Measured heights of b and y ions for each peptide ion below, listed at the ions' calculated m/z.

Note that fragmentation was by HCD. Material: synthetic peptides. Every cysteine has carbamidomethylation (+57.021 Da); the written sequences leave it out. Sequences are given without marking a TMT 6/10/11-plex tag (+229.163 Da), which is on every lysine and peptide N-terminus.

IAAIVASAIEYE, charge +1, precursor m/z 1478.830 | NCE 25
311.124 (10) y2
343.254 (120) b1
414.291 (130) b2
485.328 (260) b3
598.413 (650) b4
697.481 (880) b5
768.518 (920) b6
855.550 (560) b7
926.587 (540) b8
1039.671 (1000) b9
1168.714 (900) b10
1331.777 (380) b11

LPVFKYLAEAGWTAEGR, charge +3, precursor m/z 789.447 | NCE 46
175.119 (370) y1
232.140 (670) y2
343.254 (1000) b1
361.183 (60) y3
432.220 (160) y4
440.307 (130) b2
522.354 (150) b5²⁺
533.268 (80) y5
539.375 (170) b3
603.886 (120) b6²⁺
660.428 (90) b7²⁺
686.444 (100) b4
695.947 (100) b8²⁺
719.347 (60) y6
760.468 (90) b9²⁺
776.369 (110) y7
824.497 (110) b11²⁺
847.406 (340) y8
914.483 (50) y14²⁺
976.448 (70) y9
1047.485 (170) y10
1160.569 (130) y11
1323.633 (120) y12

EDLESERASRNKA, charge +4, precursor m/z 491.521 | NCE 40
344.547 (90) y7³⁺
359.213 (80) b1
387.561 (30) y8³⁺
402.748 (50) y5²⁺
416.572 (320) y9³⁺
438.267 (150) y6²⁺
447.313 (90) y2
459.586 (10) y10³⁺
468.242 (50) b10³⁺
474.240 (1000) b2
497.281 (440) y11³⁺
506.257 (30) b11³⁺
516.317 (20) y7²⁺
535.623 (60) y12³⁺
544.775 (40) b7²⁺
561.356 (90) y3
587.324 (340) b3
623.809 (30) b9²⁺
716.366 (170) b4
745.418 (10) y11²⁺
758.881 (20) b11²⁺
802.931 (10) y12²⁺
803.398 (30) b5
932.441 (10) b6

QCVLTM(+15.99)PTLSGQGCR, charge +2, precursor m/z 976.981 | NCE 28
175.119 (300) y1
358.229 (960) b1
392.171 (180) y3
518.259 (760) b2
520.230 (70) y4
577.251 (180) y5
617.328 (930) b3
664.283 (230) y6
730.412 (820) b4
777.367 (140) y7
831.460 (750) b5
878.415 (90) y8
975.468 (1000) y9
1122.503 (90) y10
1223.551 (150) y11
1336.635 (160) y12
1435.703 (90) y13
1595.734 (80) y14